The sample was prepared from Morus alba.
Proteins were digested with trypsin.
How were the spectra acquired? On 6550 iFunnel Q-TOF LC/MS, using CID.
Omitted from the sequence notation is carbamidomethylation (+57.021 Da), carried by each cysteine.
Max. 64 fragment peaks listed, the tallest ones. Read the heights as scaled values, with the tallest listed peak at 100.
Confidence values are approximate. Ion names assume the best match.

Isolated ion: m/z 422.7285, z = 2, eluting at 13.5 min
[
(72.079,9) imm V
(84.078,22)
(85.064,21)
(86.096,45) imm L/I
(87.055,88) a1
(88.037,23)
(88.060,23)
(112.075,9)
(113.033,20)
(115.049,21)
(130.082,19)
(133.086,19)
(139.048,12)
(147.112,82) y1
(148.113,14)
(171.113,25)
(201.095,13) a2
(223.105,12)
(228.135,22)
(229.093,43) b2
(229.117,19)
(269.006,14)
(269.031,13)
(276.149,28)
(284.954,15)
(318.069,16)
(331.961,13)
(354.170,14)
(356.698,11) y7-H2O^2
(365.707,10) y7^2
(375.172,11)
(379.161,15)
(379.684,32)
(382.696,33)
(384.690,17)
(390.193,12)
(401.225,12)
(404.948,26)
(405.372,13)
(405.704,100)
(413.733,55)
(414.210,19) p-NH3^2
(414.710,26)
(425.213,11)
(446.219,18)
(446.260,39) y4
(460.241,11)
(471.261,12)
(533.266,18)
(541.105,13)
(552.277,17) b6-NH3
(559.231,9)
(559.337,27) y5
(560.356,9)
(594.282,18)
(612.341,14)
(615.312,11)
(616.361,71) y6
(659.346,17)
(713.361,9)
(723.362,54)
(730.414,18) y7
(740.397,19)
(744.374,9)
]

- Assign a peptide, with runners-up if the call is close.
  NNGLAVEK
Conf.: firm
Runners-up: none

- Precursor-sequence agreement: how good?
  Expected m/z 422.7298; deviation -3.1 ppm.

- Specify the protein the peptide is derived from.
  DNA/RNA-binding protein Alba-like domain-containing protein (L484_022390, W9QSY7, Morus notabilis), residues 71 to 78.